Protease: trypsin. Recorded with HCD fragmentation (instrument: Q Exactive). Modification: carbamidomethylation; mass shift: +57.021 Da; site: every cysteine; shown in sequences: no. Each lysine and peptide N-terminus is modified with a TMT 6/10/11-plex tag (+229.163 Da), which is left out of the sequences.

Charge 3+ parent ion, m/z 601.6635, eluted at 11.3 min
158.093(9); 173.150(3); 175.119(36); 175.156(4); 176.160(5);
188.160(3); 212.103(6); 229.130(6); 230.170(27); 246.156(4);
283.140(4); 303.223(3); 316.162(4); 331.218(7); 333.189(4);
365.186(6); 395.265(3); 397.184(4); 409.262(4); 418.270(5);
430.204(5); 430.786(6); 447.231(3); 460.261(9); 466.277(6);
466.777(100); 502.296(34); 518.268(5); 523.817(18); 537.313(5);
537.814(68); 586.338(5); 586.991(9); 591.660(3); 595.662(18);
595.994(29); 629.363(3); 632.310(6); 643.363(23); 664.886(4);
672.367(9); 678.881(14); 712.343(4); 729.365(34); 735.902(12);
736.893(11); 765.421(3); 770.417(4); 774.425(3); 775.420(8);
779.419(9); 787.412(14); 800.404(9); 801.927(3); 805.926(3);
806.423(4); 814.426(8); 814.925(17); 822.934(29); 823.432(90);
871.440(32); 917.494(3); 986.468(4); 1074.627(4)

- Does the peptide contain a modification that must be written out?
  No, none.

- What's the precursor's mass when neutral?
  (m/z − 1.00728) × 3 = 1801.969 Da.

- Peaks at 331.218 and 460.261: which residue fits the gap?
  A difference of 129.043 is observed; it matches glutamate (E), residue mass 129.043.

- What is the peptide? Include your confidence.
  TEKDAAPNANSAR (firm)

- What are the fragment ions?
  158.093 (y1-NH3), 175.119 (y1), 212.103 (PN internal), 229.130 (y2-NH3), 230.170 (tag ion), 246.156 (y2), 283.140 (APN internal), 303.223 (a1), 316.162 (y3-NH3), 331.218 (b1), 333.189 (y3), 365.186 (y7^2+), 397.184 (PNAN internal), 409.262 (b3^2+), 430.204 (y4-NH3), 447.231 (y4), 460.261 (b2), 466.777 (b4^2+), 502.296 (b5^2+), 518.268 (y5), 537.814 (b6^2+), 586.338 (b7^2+), 595.662 (precursor-H2O^3+), 595.994 (precursor-NH3^3+), 632.310 (y6), 643.363 (b8^2+), 672.367 (y11^2+), 678.881 (b9^2+), 712.343 (y7-NH3), 729.365 (y7), 735.902 (b10^2+), 736.893 (y12^2+), 770.417 (b11-H2O^2+), 779.419 (b11^2+), 800.404 (y8), 805.926 (b12-H2O^2+), 806.423 (b12-NH3^2+), 871.440 (y9), 986.468 (y10), 1074.627 (b6)

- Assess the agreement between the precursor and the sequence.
  Calculation gives m/z 601.6635, hence an error of -0.1 ppm.

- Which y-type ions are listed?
  y1, y2, y3, y4, y5, y6, y7, y8, y9, y10, y11 and y12.

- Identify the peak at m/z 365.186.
  Assignment for m/z 365.186: y7^2+, i.e. the last 7 residues (PNANSAR), charge 2+.

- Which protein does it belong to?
  Peroxidase 32 (PER32, Q9LHB9), residues 92 to 104; it is shared, with other genes numbering 3.